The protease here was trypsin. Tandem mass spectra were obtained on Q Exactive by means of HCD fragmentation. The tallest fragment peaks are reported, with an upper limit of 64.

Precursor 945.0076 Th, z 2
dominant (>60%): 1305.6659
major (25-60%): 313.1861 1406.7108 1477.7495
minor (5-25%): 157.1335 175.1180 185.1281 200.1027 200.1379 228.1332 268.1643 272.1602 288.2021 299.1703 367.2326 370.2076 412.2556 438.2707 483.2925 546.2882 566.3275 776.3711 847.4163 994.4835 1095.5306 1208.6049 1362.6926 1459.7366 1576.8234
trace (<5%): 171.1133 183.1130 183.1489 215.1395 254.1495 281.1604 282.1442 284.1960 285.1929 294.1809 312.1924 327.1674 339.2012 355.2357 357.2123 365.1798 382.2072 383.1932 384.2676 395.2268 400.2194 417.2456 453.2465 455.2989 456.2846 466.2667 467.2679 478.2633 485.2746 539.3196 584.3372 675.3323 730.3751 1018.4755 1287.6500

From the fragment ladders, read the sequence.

The precursor, m/z 945.0076 with charge state 2+, has neutral mass 1888.001 Da.

Stepping through the y ions from the C-terminus, beginning from water plus a proton (19.018):
y1 175.1180: +156.1002 = R
y2 288.2021: +113.0841 = L/I
y3 417.2456: +129.0435 = E
y4 546.2882: +129.0426 = E
y5 675.3323: +129.0441 = E
y6 776.3711: +101.0388 = T
y7 847.4163: +71.0452 = A
y8 994.4835: +147.0672 = F
y9 1095.5306: +101.0471 = T
y10 1208.6049: +113.0743 = L/I
y11 1305.6659: +97.0610 = P
y12 1406.7108: +101.0449 = T
y13 1477.7495: +71.0387 = A
y14 1576.8234: +99.0739 = V
From the last y ion to the intact peptide (MH+): 312.18 = maybe R + R

For the b series, read from the N-terminus and start from a proton (1.007):
b2 185.1281: +184.1208 = a mass that would fit A + L/I
b3 313.1861: +128.0580 = Q
b4 412.2556: +99.0695 = V
b5 483.2925: +71.0369 = A
b6 584.3372: +101.0447 = T

The steps fix (184.1208 Da)QVATPLTFATEEELR, where a mass stands for residues that they leave open. L is written for L/I.

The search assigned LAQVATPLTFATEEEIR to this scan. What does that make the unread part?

The gap of 184.1208 is LA, calculated 184.121.
The peptide's calculated mass is 1887.994 Da.

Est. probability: 0.99
Marked peaks:
mz,ion
157.1335,a2
171.1133,int(VA)
175.1180,y1
185.1281,b2
200.1027,int(AQ)
200.1379,int(QV-28)
215.1395,int(LT)
228.1332,int(QV)
254.1495,int(VAT-18)
272.1602,int(VAT)
285.1929,a3
288.2021,y2
294.1809,int(TPL-18)
299.1703,int(AQV)
312.1924,int(TPL)
313.1861,b3
370.2076,int(AQVA)
395.2268,b4-17
400.2194,y3-17
412.2556,b4
417.2456,y3
455.2989,a5
466.2667,b5-17
483.2925,b5
546.2882,y4
566.3275,b6-18
584.3372,b6
675.3323,y5
730.3751,y13-18^2+
776.3711,y6
847.4163,y7
994.4835,y8
1095.5306,y9
1208.6049,y10
1287.6500,y11-18
1305.6659,y11
1406.7108,y12
1459.7366,y13-18
1477.7495,y13
1576.8234,y14